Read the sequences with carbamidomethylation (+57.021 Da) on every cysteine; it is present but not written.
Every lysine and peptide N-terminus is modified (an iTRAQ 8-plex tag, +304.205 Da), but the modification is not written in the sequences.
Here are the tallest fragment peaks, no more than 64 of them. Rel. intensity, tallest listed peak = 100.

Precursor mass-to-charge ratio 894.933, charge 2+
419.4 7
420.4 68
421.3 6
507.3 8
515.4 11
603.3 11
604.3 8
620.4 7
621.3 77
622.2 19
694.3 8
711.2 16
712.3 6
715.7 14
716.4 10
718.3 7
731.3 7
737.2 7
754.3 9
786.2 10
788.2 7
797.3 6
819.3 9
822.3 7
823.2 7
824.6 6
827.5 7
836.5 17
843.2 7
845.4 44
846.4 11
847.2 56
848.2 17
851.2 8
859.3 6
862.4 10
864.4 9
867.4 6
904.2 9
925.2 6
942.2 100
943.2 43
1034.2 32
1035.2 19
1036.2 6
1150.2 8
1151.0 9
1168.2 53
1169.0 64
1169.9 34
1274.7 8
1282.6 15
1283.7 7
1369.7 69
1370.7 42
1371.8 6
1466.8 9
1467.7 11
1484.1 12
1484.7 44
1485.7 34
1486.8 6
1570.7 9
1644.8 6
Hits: {"DSNPEGPGSERGPSV": "99%"}
Modifications: only the fixed ones
Chemical formula: C66[13C]7H117N22[15N]O29
Theoretical neutral mass: 1787.8593 Da
Intensity explained: 55%
Cleavages seen: 10 of 14
Neutral mass: 1787.851 Da
Stretches of unproven order: S9-E10, R11-S14
Fragment annotation:
y5: 515.4
y7 +SE: 731.3
y8 +G: 788.2
y10 +GP: 942.2
y12 +PE: 1168.2
y13 +N: 1282.6
y14 +S: 1369.7
b1 +D: 420.4
b2 +S: 507.3
b3 +N: 621.3
b4 +P: 718.3
b5 +E: 847.2
b6 +G: 904.2
b10: 1274.7
b14^2: 836.5
y9-H2O: 867.4
b3-H2O: 603.3
a5: 819.3
b1+i: 421.3
b3+i: 622.2
b5+i: 848.2
y10+i: 943.2
y13+i: 1283.7
y14+i: 1370.7

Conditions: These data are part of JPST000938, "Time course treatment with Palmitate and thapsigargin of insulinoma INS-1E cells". The sample was sourced from Rattus rattus. Sample details: material: INS-1E insulinoma cells; strain: INS-1E. Proteins were proteolysed with trypsin. Fragment spectra were generated by CID and measured on LTQ Orbitrap Velos. MS2 resolution: low (0.5 m/z tolerance).